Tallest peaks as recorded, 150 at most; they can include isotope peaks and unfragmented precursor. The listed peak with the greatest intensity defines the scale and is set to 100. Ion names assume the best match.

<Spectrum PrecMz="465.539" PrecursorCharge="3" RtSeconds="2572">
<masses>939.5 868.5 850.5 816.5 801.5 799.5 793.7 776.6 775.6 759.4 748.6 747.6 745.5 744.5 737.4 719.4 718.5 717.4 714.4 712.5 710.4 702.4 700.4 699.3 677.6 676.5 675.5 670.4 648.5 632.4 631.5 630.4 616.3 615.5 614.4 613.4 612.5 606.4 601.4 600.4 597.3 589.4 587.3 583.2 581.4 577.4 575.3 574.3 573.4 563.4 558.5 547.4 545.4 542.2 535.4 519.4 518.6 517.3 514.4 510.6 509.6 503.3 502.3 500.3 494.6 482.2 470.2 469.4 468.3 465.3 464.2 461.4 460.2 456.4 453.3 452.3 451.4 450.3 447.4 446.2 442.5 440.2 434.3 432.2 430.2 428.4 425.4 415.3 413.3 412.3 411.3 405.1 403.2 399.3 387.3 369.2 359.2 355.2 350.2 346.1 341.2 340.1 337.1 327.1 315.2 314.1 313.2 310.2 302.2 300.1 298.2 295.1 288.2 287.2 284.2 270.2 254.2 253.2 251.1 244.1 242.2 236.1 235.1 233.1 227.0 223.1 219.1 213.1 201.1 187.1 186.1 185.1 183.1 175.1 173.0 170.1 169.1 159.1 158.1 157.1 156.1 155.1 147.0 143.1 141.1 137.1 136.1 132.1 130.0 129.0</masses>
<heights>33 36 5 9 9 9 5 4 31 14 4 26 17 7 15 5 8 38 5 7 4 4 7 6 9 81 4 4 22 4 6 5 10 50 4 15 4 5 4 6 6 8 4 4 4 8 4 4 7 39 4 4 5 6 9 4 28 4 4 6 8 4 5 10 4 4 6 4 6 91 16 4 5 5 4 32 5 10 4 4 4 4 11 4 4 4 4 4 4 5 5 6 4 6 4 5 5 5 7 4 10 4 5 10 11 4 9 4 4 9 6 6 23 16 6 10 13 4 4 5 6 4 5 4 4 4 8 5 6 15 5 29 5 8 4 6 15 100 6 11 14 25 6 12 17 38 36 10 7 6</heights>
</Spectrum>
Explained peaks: 270.2 (y(2) +DK[+8.0142]) | 136.1 (y(2)++) | 327.1 (y(3) +G) | 577.4 (y(5) +IH) | 737.4 (y(6) +C[+57.0215]) | 868.5 (y(7) +M) | 939.5 (y(8) +A) | 173.0 (b(2) +DG) | 359.2 (b(3) +W) | 563.4 (b(10)++) | 137.1 (y(1)-H2O) | 341.2 (b(3)-H2O) | 155.1 (y(1) or b(2)-H2O) | 159.1 (imm. W)
Peptide: DGWPAMC[+57.0215]IHGDK[+8.0142]
Assignment confidence: 0.99
Also possible: none found
Mods: carbamidomethylation on C7 and a heavy SILAC label on K12 | Monoisotopic mass: 1393.5998 Da | Share of listed intensity explained: 23% | Bond coverage: 8 of 11 | Protein: Probable ATP-dependent RNA helicase DDX17 (DDX17, Q92841) | Species: Homo sapiens | Measured neutral mass: 1393.595 Da

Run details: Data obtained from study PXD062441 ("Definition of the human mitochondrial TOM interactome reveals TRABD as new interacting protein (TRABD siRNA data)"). This sample is of Homo sapiens origin. Recorded for this sample: strain: HEK293 Flp-In T-REx; material: whole cell lysate; medium: SILAC DMEM high glucose with 10% dialyzed FBS; time: 72 h after siRNA transfection; silac mix: TRABD siRNA versus non-targeting siRNA. Peptides were produced with trypsin as the protease. The instrument was Orbitrap Ascend, and the fragmentation method was HCD. MS2 resolution: low (0.5 m/z tolerance).